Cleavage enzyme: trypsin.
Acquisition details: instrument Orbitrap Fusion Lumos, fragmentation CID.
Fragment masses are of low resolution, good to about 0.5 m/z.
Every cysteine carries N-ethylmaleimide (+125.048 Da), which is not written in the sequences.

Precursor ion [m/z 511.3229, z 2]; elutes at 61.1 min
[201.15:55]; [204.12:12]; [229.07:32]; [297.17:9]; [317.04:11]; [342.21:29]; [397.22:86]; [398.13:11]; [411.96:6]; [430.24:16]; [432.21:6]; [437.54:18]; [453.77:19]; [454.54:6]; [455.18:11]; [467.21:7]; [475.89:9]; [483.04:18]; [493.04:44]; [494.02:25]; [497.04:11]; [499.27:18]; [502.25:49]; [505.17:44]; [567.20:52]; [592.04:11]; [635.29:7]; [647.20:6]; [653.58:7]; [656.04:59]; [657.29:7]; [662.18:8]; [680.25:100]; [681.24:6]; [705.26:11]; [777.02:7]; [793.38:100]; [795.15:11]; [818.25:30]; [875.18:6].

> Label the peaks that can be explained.
y2	204.12
y3	317.04
y4	430.24
y5	567.20
y6	680.25
y7	793.38
y7(2+)	397.22
y8(2+)	453.77
b2	229.07
b3	342.21
b4	455.18
b5	592.04
b6	705.26
b7	818.25
b8	875.18
a2	201.15
precursor-H2O(2+)	502.25
y6 isotope	681.24

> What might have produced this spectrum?
  DIIIHIIGK, probability 0.99